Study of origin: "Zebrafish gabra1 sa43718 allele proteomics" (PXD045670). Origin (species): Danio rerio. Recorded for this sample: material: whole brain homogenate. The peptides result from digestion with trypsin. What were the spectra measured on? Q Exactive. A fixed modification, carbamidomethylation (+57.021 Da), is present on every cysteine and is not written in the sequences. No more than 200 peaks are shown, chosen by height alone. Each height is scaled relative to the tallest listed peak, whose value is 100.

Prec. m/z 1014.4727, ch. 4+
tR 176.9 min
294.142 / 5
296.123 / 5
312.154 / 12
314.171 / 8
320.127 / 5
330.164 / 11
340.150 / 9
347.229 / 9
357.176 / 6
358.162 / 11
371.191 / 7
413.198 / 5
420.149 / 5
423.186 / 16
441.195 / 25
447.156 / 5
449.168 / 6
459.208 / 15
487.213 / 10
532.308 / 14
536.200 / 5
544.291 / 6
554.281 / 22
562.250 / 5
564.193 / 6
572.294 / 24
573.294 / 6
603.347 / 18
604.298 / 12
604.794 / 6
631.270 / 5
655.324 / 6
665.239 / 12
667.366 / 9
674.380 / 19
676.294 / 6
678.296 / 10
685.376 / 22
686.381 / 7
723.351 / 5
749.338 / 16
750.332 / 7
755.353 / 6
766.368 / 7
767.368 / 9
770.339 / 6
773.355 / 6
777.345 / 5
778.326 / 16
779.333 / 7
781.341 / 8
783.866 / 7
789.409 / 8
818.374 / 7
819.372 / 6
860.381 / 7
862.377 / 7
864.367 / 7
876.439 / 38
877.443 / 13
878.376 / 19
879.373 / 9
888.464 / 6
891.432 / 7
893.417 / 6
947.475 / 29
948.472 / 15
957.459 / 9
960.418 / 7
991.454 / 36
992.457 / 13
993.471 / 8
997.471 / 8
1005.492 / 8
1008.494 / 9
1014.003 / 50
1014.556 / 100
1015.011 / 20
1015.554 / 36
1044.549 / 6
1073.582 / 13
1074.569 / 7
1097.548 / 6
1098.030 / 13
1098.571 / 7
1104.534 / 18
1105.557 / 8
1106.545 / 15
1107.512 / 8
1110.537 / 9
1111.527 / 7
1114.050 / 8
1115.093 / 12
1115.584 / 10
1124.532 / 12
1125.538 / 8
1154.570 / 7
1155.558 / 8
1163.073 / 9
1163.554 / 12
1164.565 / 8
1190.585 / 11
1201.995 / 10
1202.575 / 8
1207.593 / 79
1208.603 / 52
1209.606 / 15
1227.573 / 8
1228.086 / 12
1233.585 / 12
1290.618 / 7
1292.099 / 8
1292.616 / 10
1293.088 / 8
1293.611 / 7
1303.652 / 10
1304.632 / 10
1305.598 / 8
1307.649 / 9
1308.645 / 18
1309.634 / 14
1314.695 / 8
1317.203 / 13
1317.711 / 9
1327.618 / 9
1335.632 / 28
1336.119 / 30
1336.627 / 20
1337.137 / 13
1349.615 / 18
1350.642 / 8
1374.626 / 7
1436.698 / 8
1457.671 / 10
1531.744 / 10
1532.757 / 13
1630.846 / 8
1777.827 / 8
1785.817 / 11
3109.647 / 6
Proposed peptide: ELDTLITDTM[Oxidation]AELSSYSENLQTQM[Oxidation]TPYASDAAGQLSK [90%]
Mods: oxidation on M10 and oxidation on M24 | Theoretical neutral mass: 4053.8559 Da | Matched intensity: 34% | Bond coverage: 15 of 36 | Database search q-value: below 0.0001 | Species: Danio rerio | Measured neutral mass: 4053.862 Da | Order not fixed by the main ion series: E1-D3, T7-E12, L13-M24, G33-Q34, L35-K37
Peaks accounted for: 314.171 int(AEL), 320.127 int(TM[Oxidation]A), 330.164 a3, 340.150 b3-18, 347.229 y3, 357.176 int(ENL), 358.162 b3, 441.195 b4-18, 449.168 int(TM[Oxidation]AE), 459.208 b4, 532.308 y5, 554.281 b5-18, 572.294 b5, 573.294 b5 iso1, 603.347 y6, 604.298 y12(2+), 604.794 y12(2+) iso1, 667.366 b6-18, 674.380 y7, 685.376 b6, 686.381 b6 iso1, 783.866 y15-17(2+), 789.409 y8, 876.439 y9, 877.443 y9 iso1, 947.475 y10, 948.472 y10 iso1, 1110.537 y11, 1190.585 y12-17, 1202.575 b11-18, 1207.593 y12, 1208.603 y12 iso1, 1209.606 y12 iso2, 1290.618 y13-18, 1308.645 y13, 1349.615 b12